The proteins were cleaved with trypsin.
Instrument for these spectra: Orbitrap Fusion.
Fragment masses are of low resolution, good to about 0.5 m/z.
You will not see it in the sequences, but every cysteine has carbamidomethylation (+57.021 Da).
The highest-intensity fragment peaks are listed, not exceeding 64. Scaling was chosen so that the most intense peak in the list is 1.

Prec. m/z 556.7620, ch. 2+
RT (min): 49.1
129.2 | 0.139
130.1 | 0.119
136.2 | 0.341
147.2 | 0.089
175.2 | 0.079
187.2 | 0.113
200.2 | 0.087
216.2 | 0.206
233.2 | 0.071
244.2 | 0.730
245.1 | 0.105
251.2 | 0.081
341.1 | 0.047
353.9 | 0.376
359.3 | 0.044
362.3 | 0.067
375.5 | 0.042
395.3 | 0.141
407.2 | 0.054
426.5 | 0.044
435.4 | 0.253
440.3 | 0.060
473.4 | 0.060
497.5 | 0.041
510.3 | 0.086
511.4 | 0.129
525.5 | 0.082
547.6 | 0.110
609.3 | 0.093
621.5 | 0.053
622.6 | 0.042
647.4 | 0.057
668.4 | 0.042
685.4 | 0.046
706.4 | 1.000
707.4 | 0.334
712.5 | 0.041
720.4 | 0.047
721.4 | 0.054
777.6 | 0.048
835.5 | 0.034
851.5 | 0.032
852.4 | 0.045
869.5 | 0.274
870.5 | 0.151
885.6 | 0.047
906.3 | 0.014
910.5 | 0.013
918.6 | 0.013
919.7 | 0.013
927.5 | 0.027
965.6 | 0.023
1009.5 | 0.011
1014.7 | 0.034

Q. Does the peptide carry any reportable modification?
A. No modifications to list.

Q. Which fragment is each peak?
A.
175.2	y1
395.3	y3
510.3	y4
609.3	y5
706.4	y6
353.9	y6 2+
869.5	y7
435.4	y7 2+
244.2	b2
407.2	b3
851.5	y7-H2O
852.4	y7-NH3
216.2	a2
910.5	a8
547.6	p-H2O 2+
136.2	Y immonium
707.4	y6 iso1
870.5	y7 iso1

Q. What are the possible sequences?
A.
  GWYPVDGYR	firm, 99%

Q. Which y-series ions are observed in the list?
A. y1, y3, y4, y5, y6 and y7.

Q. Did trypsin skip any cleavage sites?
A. None.